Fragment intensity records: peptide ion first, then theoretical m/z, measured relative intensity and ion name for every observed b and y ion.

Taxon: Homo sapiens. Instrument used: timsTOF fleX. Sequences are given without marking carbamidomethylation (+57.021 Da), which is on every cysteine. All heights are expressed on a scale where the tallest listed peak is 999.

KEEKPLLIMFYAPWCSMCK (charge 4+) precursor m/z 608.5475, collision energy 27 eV
484.693 = 999 <y7^2>
515.282 = 864 <b4>
525.216 = 685 <y4>
615.352 = 696 <b10^2>
685.247 = 370 <y5>
696.883 = 752 <b11^2>
732.402 = 460 <b12^2>
838.503 = 763 <b7>
871.326 = 584 <y6>
968.379 = 382 <y7>
1463.797 = 618 <b12>

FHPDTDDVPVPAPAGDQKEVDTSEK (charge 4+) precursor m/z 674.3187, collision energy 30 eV
464.235 = 459 <y4>
646.301 = 294 <b12^2>
702.336 = 897 <y13^2>
713.289 = 68 <b6>
737.855 = 835 <y14^2>
786.381 = 999 <y15^2>
828.316 = 342 <b7>
835.915 = 547 <y16^2>
884.442 = 322 <y17^2>
927.384 = 212 <b8>
1123.505 = 62 <b10>
1306.612 = 157 <y12>

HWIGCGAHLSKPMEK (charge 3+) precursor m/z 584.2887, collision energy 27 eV
460.203 = 999 <b8^2>
632.344 = 308 <y5>
714.360 = 296 <y13^2>
719.376 = 888 <y6>
782.340 = 247 <b7>
807.400 = 691 <y14^2>
832.460 = 777 <y7>
1032.483 = 234 <b9>

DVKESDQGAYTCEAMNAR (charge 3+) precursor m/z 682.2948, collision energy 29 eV
426.179 = 602 <y7^2>
430.193 = 581 <b8^2>
465.712 = 439 <b9^2>
472.240 = 574 <b4>
491.239 = 241 <y4>
547.243 = 163 <b10^2>
558.234 = 383 <y9^2>
562.277 = 999 <y5>
597.767 = 652 <b11^2>
622.263 = 468 <y11^2>
674.299 = 489 <b6>
686.293 = 482 <y12^2>
691.319 = 390 <y6>
742.304 = 545 <b13^2>
802.358 = 347 <b7>
843.343 = 553 <b15^2>
851.350 = 482 <y7>
859.379 = 411 <b8>
930.416 = 404 <b9>
952.398 = 64 <y8>
1093.480 = 319 <b10>
1115.461 = 85 <y9>
1186.498 = 64 <y10>
1194.527 = 142 <b11>

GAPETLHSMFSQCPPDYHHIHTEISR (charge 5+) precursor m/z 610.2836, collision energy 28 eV
496.767 = 644 <y8^2>
504.278 = 752 <y4>
565.297 = 870 <y9^2>
579.766 = 892 <b11^2>
646.828 = 741 <y10^2>
704.342 = 827 <y11^2>
742.384 = 333 <y6>
752.868 = 795 <y12^2>
801.395 = 548 <y13^2>
881.410 = 999 <y14^2>
992.527 = 311 <y8>

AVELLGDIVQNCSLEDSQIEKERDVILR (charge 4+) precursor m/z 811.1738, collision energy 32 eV
300.155 = 592 <b3>
413.239 = 407 <b4>
500.355 = 126 <y4>
514.814 = 669 <y8^2>
526.324 = 378 <b5>
583.345 = 999 <b6>
698.372 = 534 <b7>
743.423 = 824 <y12^2>
811.456 = 863 <b8>
865.458 = 757 <y14^2>
910.524 = 650 <b9>
922.000 = 485 <y15^2>
965.516 = 854 <y16^2>
1045.531 = 640 <y17^2>
1102.552 = 699 <y18^2>
1166.582 = 630 <y19^2>
1216.116 = 747 <y20^2>

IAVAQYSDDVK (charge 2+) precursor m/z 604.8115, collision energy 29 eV
246.181 = 236 <y2>
284.197 = 236 <b3>
355.234 = 157 <b4>
361.208 = 201 <y3>
476.235 = 88 <y4>
483.293 = 129 <b5>
563.267 = 358 <y5>
646.356 = 198 <b6>
726.330 = 999 <y6>
848.415 = 138 <b8>
854.389 = 666 <y7>
925.426 = 908 <y8>
963.442 = 173 <b9>
1024.495 = 600 <y9>
1062.510 = 28 <b10>
1095.532 = 273 <y10>

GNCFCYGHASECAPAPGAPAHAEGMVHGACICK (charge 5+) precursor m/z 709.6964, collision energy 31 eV
307.143 = 485 <y2>
332.102 = 582 <b3>
423.191 = 757 <y7^2>
577.711 = 999 <b10^2>
642.232 = 349 <b11^2>
708.317 = 349 <y6>
757.766 = 747 <b13^2>
819.371 = 640 <y15^2>
845.376 = 495 <y7>
859.286 = 87 <b7>
918.848 = 437 <b17^2>
931.927 = 766 <y18^2>
967.445 = 417 <y19^2>
1015.971 = 242 <y20^2>
1132.506 = 504 <y10>
1261.549 = 175 <y11>
1301.012 = 349 <b25^2>

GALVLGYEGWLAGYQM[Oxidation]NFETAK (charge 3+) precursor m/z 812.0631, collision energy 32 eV
242.150 = 529 <b3>
341.218 = 846 <b4>
428.697 = 517 <y7^2>
448.240 = 635 <y4>
454.302 = 917 <b5>
492.726 = 576 <y8^2>
511.324 = 411 <b6>
574.258 = 658 <y9^2>
595.309 = 623 <y5>
638.287 = 999 <y11^2>
674.387 = 270 <b7>
694.829 = 846 <y12^2>
709.352 = 776 <y6>
803.430 = 376 <b8>
856.387 = 376 <y7>
860.451 = 400 <b9>
880.901 = 635 <y15^2>
962.433 = 811 <y16^2>
984.445 = 658 <y8>
990.943 = 858 <y17^2>
1046.531 = 141 <b10>
1047.485 = 858 <y18^2>
1097.020 = 106 <y19^2>
1147.509 = 235 <y9>
1159.615 = 141 <b11>
1204.530 = 118 <y10>
1230.652 = 129 <b12>
1275.567 = 388 <y11>
1287.673 = 435 <b13>
1388.651 = 282 <y12>
1578.795 = 235 <b15>